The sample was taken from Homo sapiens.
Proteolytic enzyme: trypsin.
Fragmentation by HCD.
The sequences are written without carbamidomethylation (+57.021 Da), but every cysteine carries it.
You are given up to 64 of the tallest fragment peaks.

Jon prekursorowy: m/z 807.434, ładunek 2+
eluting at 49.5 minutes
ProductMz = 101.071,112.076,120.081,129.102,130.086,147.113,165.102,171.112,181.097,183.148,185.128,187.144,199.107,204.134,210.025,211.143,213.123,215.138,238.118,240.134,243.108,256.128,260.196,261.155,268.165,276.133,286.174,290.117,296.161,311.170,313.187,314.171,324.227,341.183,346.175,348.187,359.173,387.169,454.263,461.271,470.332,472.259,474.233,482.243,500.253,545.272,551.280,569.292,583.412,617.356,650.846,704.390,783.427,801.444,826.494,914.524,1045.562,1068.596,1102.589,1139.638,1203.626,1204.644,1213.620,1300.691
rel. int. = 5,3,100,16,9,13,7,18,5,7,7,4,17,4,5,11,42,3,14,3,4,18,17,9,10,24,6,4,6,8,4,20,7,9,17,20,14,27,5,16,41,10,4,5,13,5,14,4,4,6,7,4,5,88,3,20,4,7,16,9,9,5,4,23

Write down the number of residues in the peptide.
The peptide has 17 residues.

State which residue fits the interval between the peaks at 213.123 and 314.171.
For a gap of 101.048, the match is threonine (T), with residue mass 101.048.

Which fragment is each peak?
801.44 = y9 | 213.12 = b2 | 387.17 = int PTGM | 1300.69 = y14 | 348.19 = y4 | 914.52 = y10 | 314.17 = b3 | 256.13 = int PTG | 171.11 = int TP-CO | 199.11 = int TP | 1102.59 = y12 | 129.10 = y1-H2O | 461.27 = y5 | 238.12 = int PTG-H2O | 551.28 = b6-H2O | 500.25 = int PTGML | 147.11 = y1 | 211.14 = int LP | 1203.63 = y13 | 130.09 = y1-NH3 | 341.18 = int PSGV | 261.16 = y3 | 650.85 = y14++ | 183.15 = int LP-CO | 185.13 = a2 | 296.16 = b3-H2O | 617.36 = y7 | 286.17 = a3 | 181.10 = int TP-H2O | 454.26 = int PSGVL | 783.43 = y9-H2O | 204.13 = y2 | 290.12 = int TGM | 569.29 = b6 | 1045.56 = y11 | 704.39 = y8 | 187.14 = int LT-CO | 215.14 = int LT

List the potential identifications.
(ac)-GLTPTGMLPSGVLSGGK
Certainty: 99%

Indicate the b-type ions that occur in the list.
b2, b3 and b6.

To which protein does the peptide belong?
Protein phosphatase 3 catalytic subunit alpha (PPP3CA, Q08209), residues 425 to 441.

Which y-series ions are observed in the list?
y1, y2, y3, y4, y5, y7, y8, y9, y10, y11, y12, y13 and y14.

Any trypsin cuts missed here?
No.